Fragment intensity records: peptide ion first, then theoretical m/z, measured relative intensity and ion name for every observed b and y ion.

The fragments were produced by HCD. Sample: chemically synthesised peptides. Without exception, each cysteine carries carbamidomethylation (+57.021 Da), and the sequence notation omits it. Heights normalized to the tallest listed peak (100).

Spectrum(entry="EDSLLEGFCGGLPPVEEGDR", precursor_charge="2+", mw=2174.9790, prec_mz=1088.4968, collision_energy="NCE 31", peakList=[(175.12, 7, "y1"), (245.08, 1, "b2"), (332.11, 8, "b3"), (347.17, 7, "y3"), (445.19, 6, "b4"), (476.21, 8, "y4"), (558.28, 4, "b5"), (605.25, 7, "y5"), (687.32, 3, "b6"), (704.32, 1, "y6"), (744.34, 2, "b7"), (801.37, 9, "y7"), (891.41, 2, "b8"), (898.43, 100, "y8"), (1011.51, 4, "y9"), (1051.44, 1, "b9"), (1068.53, 6, "y10"), (1125.55, 16, "y11"), (1165.48, 3, "b11"), (1278.57, 2, "b12"), (1285.58, 19, "y12"), (1432.65, 6, "y13"), (1489.67, 21, "y14"), (1618.72, 11, "y15"), (1731.80, 3, "y16")])

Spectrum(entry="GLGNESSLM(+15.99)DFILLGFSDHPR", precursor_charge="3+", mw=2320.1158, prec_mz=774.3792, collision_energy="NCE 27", peakList=[(171.11, 20, "b2"), (228.13, 4, "b3"), (272.17, 12, "y2"), (342.18, 4, "b4"), (408.19, 12, "y7²⁺"), (409.23, 5, "y3"), (464.74, 15, "y8²⁺"), (471.22, 12, "b5"), (521.28, 9, "y9²⁺"), (524.26, 3, "y4"), (611.29, 16, "y5"), (708.87, 8, "y12²⁺"), (758.37, 17, "b8"), (815.38, 71, "y7"), (838.93, 24, "y14²⁺"), (882.44, 53, "y15²⁺"), (925.96, 100, "y16²⁺"), (928.46, 34, "y8"), (990.48, 38, "y17²⁺"), (1041.55, 31, "y9"), (1047.50, 11, "y18²⁺"), (1076.01, 61, "y19²⁺"), (1154.63, 4, "y10"), (1167.50, 8, "b11"), (1280.58, 10, "b12"), (1393.67, 3, "b13")])

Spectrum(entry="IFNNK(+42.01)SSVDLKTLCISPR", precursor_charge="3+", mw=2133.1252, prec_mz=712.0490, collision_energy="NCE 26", peakList=[(261.16, 20, "b2"), (359.20, 7, "y3"), (375.20, 3, "b3"), (472.29, 3, "y4"), (487.78, 3, "y8²⁺"), (489.25, 2, "b4"), (544.32, 17, "y9²⁺"), (601.83, 6, "y10²⁺"), (632.32, 11, "y5"), (651.37, 6, "y11²⁺"), (659.35, 8, "b5"), (694.88, 14, "y12²⁺"), (738.40, 45, "y13²⁺"), (745.40, 9, "y6"), (746.38, 2, "b6"), (823.45, 16, "y14²⁺"), (846.45, 18, "y7"), (880.47, 25, "y15²⁺"), (937.49, 100, "y16²⁺"), (974.55, 3, "y8"), (1011.03, 24, "y17²⁺"), (1047.51, 3, "b9"), (1087.63, 6, "y9"), (1202.66, 3, "y10")])

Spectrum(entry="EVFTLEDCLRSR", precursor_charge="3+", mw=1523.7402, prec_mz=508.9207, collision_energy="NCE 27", peakList=[(175.12, 1, "y1"), (229.12, 14, "b2"), (346.19, 15, "y5²⁺"), (403.70, 13, "y6²⁺"), (468.22, 59, "y7²⁺"), (524.76, 90, "y8²⁺"), (575.29, 95, "y9²⁺"), (648.82, 100, "y10²⁺"), (698.36, 2, "y11²⁺")])

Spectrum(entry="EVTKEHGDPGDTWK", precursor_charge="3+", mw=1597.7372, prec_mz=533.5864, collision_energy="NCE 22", peakList=[(147.11, 11, "y1"), (229.12, 22, "b2"), (352.17, 50, "y6²⁺"), (362.68, 11, "b6²⁺"), (434.24, 22, "y3"), (448.71, 89, "b8²⁺"), (571.25, 6, "y10²⁺"), (583.26, 22, "b11²⁺"), (635.30, 11, "y11²⁺"), (685.82, 100, "y12²⁺"), (703.34, 78, "y6"), (875.39, 11, "y8"), (896.41, 6, "b8")])

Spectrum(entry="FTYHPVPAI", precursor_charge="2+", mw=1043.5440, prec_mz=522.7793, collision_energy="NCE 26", peakList=[(132.10, 38, "y1"), (203.14, 7, "y2"), (249.12, 6, "b2"), (300.19, 72, "y3"), (373.19, 14, "b6²⁺"), (421.71, 18, "b7²⁺"), (457.23, 11, "b8²⁺"), (496.31, 5, "y5"), (549.25, 25, "b4"), (646.30, 9, "b5"), (745.37, 100, "b6"), (796.44, 10, "y7"), (842.42, 3, "b7"), (897.48, 6, "y8"), (913.46, 85, "b8")])

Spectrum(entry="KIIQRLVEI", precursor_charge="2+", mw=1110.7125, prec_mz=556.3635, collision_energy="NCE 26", peakList=[(132.10, 5, "y1"), (242.19, 12, "b2"), (261.14, 8, "y2"), (355.27, 4, "b3"), (360.21, 3, "y3"), (376.76, 2, "b6²⁺"), (426.29, 28, "b7²⁺"), (490.82, 62, "b8²⁺"), (629.40, 8, "y5"), (639.43, 3, "b5"), (752.51, 5, "b6"), (757.46, 21, "y6"), (851.58, 22, "b7"), (870.54, 100, "y7"), (980.63, 6, "b8"), (983.62, 56, "y8")])

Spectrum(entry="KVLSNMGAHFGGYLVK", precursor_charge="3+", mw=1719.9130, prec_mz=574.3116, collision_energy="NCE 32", peakList=[(147.11, 79, "y1"), (228.17, 23, "b2"), (246.18, 42, "y2"), (341.25, 7, "b3"), (359.27, 9, "y3"), (460.75, 28, "y8²⁺"), (469.75, 21, "b9²⁺"), (496.27, 5, "y9²⁺"), (522.33, 2, "y4"), (524.78, 12, "y10²⁺"), (542.33, 5, "b5"), (543.28, 7, "b10²⁺"), (571.79, 5, "b11²⁺"), (579.35, 5, "y5"), (590.30, 14, "y11²⁺"), (600.30, 26, "b12²⁺"), (636.37, 37, "y6"), (647.32, 21, "y12²⁺"), (681.83, 49, "b13²⁺"), (690.84, 56, "y13²⁺"), (738.38, 30, "b14²⁺"), (747.38, 100, "y14²⁺"), (783.44, 51, "y7"), (787.91, 7, "b15²⁺"), (796.92, 37, "y15²⁺"), (801.43, 19, "b8"), (920.50, 28, "y8"), (938.49, 7, "b9"), (991.54, 9, "y9"), (1048.56, 28, "y10"), (1179.60, 7, "y11"), (1293.64, 5, "y12"), (1380.67, 5, "y13")])

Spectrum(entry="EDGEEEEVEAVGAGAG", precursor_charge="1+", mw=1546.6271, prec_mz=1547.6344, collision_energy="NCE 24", peakList=[(560.18, 6, "b5"), (631.30, 8, "y8"), (689.23, 7, "b6"), (818.27, 12, "b7"), (917.34, 30, "b8"), (1046.38, 29, "b9"), (1117.42, 68, "b10"), (1216.49, 100, "b11"), (1273.51, 22, "b12"), (1344.54, 40, "b13"), (1401.57, 15, "b14"), (1472.60, 25, "b15")])

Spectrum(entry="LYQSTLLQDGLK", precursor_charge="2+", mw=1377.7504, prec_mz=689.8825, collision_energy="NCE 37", peakList=[(147.11, 35, "y1"), (260.20, 8, "y2"), (277.15, 46, "b2"), (317.22, 95, "y3"), (405.21, 17, "b3"), (432.25, 72, "y4"), (492.25, 3, "b4"), (560.30, 69, "y5"), (593.29, 2, "b5"), (673.39, 100, "y6"), (706.38, 2, "b6"), (786.47, 43, "y7"), (887.52, 42, "y8"), (974.55, 96, "y9"), (1102.61, 24, "y10"), (1265.67, 5, "y11")])

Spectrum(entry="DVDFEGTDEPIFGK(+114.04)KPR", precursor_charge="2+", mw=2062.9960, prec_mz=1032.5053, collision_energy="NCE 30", peakList=[(175.12, 5, "y1"), (215.10, 17, "b2"), (272.17, 33, "y2"), (330.13, 61, "b3"), (400.27, 19, "y3"), (477.20, 14, "b4"), (528.82, 11, "y8²⁺"), (593.34, 4, "y9²⁺"), (606.24, 13, "b5"), (642.40, 5, "y4"), (650.85, 4, "y10²⁺"), (663.26, 5, "b6"), (699.43, 38, "y5"), (701.38, 4, "y11²⁺"), (729.89, 22, "y12²⁺"), (764.31, 5, "b7"), (794.41, 11, "y13²⁺"), (846.49, 34, "y6"), (867.94, 24, "y14²⁺"), (879.34, 4, "b8"), (925.46, 16, "y15²⁺"), (959.58, 6, "y7"), (974.99, 7, "y16²⁺"), (1008.38, 7, "b9"), (1056.63, 100, "y8"), (1185.67, 31, "y9"), (1300.70, 21, "y10"), (1401.75, 10, "y11"), (1458.77, 31, "y12"), (1587.81, 11, "y13"), (1734.88, 1, "y14")])

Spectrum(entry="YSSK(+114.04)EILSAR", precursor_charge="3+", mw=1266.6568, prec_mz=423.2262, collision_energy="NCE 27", peakList=[(167.10, 1, "y3²⁺"), (175.12, 29, "y1"), (223.64, 4, "y4²⁺"), (246.16, 18, "y2"), (251.10, 13, "b2"), (290.64, 1, "b4²⁺"), (333.19, 90, "y3"), (355.16, 5, "b5²⁺"), (446.27, 100, "y4"), (465.77, 4, "y7²⁺"), (468.25, 1, "b7²⁺"), (509.29, 7, "y8²⁺"), (552.80, 6, "y9²⁺"), (559.36, 23, "y5"), (580.27, 3, "b4"), (688.40, 18, "y6"), (709.32, 22, "b5"), (822.40, 12, "b6")])